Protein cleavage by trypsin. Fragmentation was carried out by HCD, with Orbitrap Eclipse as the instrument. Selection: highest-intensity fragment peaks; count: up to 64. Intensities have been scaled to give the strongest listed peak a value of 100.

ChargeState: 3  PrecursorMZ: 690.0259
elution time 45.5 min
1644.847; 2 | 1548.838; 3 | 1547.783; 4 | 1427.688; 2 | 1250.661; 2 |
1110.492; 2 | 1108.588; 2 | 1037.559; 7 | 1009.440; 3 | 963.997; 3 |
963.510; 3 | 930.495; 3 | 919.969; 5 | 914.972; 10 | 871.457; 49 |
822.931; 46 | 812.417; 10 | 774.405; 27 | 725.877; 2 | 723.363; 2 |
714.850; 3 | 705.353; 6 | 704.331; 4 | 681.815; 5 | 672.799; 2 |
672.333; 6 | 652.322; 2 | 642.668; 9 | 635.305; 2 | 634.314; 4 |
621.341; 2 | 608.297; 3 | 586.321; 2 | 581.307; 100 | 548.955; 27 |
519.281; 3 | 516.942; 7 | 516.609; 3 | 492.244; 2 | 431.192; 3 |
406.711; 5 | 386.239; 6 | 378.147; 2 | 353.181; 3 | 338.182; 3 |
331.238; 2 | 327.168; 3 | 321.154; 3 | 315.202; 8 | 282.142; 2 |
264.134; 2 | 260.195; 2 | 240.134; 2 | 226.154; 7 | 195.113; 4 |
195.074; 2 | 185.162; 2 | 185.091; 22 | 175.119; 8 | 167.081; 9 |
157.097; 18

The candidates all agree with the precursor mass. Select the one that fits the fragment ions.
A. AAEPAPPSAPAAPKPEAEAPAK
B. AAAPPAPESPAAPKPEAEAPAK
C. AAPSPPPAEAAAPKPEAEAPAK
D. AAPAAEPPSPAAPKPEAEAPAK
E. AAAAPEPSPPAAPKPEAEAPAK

C, which is AAPSPPPAEAAAPKPEAEAPAK. Matched b and y ions: 10 for A, 10 for B, 18 for C, 13 for D and 10 for E.

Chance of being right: 99%
Fragment ions: int. PS-CO (157.097), int. PS-H2O (167.081), int. PS (185.091), int. PP (195.113), int. PK (226.154), b(3) (240.134), int. PSP-H2O (264.134), int. PSP (282.142), y(3) (315.202), b(4) (327.168), int. APSP (353.181), y(4) (386.239), y(8) 2+ (406.711), int. PPPAE (492.244), y(10) 2+ (519.281), y(12)-H2O 2+ (581.307), y(6) (586.321), y(20) 3+ (642.668), y(15) 2+ (725.877), y(16) 2+ (774.405), y(8) (812.417), y(17) 2+ (822.931), y(18) 2+ (871.457), y(19) 2+ (914.972), y(20) 2+ (963.510), y(10) (1037.559), y(11) (1108.588), y(13) (1250.661), y(17) (1644.847)